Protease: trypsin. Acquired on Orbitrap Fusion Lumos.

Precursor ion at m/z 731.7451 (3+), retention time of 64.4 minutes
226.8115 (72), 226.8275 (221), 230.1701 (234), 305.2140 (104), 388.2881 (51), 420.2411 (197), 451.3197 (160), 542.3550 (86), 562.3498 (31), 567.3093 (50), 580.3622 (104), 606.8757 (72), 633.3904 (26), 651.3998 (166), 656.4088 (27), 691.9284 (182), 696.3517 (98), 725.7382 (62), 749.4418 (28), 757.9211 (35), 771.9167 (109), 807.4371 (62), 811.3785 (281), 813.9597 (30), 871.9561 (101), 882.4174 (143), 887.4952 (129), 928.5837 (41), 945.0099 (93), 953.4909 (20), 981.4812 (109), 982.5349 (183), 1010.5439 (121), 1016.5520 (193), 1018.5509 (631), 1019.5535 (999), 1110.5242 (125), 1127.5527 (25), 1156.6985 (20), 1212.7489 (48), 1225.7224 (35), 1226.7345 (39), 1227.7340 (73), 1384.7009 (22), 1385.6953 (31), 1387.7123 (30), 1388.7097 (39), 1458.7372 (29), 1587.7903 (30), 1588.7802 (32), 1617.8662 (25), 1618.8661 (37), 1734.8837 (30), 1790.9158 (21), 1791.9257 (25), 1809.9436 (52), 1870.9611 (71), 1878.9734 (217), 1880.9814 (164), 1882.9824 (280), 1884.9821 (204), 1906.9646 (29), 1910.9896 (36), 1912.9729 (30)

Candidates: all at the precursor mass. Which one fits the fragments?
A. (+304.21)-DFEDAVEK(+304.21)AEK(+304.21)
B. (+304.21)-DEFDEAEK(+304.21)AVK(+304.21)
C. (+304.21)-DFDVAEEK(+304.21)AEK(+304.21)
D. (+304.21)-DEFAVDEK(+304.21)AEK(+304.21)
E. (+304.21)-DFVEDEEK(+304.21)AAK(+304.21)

A = (+304.21)-DFEDAVEK(+304.21)AEK(+304.21).

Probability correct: 99%
What each peak is: intact tag (305.2140), b1 (420.2411), y1 (451.3197), y4++ (542.3550), y2-H2O (562.3498), b2 (567.3093), y2 (580.3622), y5++ (606.8757), y3-H2O (633.3904), y3 (651.3998), y6++ (656.4088), y7++ (691.9284), b3 (696.3517), prec-H2O+++ (725.7382), y8++ (749.4418), b8++ (771.9167), b9++ (807.4371), b4 (811.3785), y9++ (813.9597), b10++ (871.9561), b5 (882.4174), y10++ (887.4952), a6 (953.4909), b6 (981.4812), b7 (1110.5242), y5 (1212.7489)